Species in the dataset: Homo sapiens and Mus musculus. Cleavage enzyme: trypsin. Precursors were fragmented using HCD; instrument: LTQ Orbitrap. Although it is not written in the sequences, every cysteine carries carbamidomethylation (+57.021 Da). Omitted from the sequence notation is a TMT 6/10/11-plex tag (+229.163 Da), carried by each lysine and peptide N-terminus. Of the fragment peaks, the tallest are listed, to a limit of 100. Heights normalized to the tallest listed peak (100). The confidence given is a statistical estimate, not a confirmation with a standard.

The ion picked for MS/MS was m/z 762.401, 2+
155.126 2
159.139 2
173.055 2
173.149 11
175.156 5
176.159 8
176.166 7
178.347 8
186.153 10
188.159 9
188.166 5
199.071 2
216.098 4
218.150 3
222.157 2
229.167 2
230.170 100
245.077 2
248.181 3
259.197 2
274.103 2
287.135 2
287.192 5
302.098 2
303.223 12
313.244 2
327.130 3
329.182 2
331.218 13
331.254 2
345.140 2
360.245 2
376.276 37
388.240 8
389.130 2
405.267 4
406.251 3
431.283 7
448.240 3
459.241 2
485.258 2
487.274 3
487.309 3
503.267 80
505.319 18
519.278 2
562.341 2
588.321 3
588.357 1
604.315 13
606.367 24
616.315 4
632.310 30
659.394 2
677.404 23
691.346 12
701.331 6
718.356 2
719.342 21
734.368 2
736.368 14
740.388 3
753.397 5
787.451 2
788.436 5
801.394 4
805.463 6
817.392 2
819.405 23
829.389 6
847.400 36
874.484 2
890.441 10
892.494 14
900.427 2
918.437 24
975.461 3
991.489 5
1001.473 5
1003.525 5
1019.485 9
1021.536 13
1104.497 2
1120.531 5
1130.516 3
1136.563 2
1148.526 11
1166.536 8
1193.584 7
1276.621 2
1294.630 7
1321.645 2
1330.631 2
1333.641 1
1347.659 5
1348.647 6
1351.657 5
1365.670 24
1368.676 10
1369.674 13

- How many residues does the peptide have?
  Residues: 10.

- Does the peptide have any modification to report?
  The answer is no.

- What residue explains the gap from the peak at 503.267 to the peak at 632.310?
  They sit 129.043 apart, and that matches glutamate (E) (residue mass 129.043).

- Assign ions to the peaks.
  y1 +K 376.276; y2 +E 505.319; y3 +T 606.367; y4 +A 677.404; y5 +Q 805.463; y6 +S 892.494; y7 +E 1021.536; y8 +D 1136.563; y9 +G 1193.584; b1 +T 331.218; b2 +G 388.240; b3 +D 503.267; b4 +E 632.310; b5 +S 719.342; b6 +Q 847.400; b7 +A 918.437; b8 +T 1019.485; b9 +E 1148.526; y2-H2O 487.309; y3-H2O 588.357; y4-H2O 659.394; y5-H2O 787.451; y5-NH3 788.436; y6-H2O 874.484; y7-H2O 1003.525; b3-H2O 485.258; b5-H2O 701.331; b6-H2O 829.389; b7-H2O 900.427; b8-H2O 1001.473; b9-H2O 1130.516; a1 303.223; a2 360.245; a4 604.315; a5 691.346; a6 819.405; a7 890.441; a8 991.489; a9 1120.531; p-H2O++ 753.397; int. GD 173.055; int. SQ 216.098; int. DE 245.077; int. SQA 287.135; int. GDE 302.098; int. ESQ-H2O 327.130; int. ESQ 345.140; int. GDES 389.130; whole tag 230.170

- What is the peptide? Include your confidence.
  {"TGDESQATEK": "99%"}